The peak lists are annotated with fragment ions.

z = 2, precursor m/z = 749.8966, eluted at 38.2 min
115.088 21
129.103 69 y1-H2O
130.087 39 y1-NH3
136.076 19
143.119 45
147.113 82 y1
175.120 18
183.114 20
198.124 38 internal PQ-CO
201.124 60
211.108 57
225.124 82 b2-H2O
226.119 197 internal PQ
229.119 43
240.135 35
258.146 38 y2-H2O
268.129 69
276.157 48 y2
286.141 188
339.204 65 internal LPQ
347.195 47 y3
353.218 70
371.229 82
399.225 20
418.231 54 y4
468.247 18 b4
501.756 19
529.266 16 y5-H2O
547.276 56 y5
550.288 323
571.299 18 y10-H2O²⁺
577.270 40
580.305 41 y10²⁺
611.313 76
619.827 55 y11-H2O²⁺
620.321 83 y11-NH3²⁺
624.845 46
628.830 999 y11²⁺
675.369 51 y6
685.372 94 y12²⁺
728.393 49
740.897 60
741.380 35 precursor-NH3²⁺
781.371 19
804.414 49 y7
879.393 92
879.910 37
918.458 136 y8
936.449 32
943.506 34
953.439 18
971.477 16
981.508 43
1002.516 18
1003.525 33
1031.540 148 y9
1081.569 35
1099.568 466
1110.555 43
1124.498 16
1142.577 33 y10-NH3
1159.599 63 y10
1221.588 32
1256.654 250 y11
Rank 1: [Acetyl]-SLPQLNEKEAAEK
Reliability: 99%
Alternative assignments: nothing close
Modifications: acetylation on the N-terminus | Chemical formula: C64H107N17O24 | Monoisotopic mass: 1497.7675 Da | Explained intensity: 56% | Source protein: Cdc42 effector protein 4 (CDC42EP4, Q9H3Q1) | Organism: Homo sapiens | Measured neutral mass: 1497.779 Da | Stretches of unproven order: none

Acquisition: This one is from Homo sapiens. Fragment ions were generated by HCD.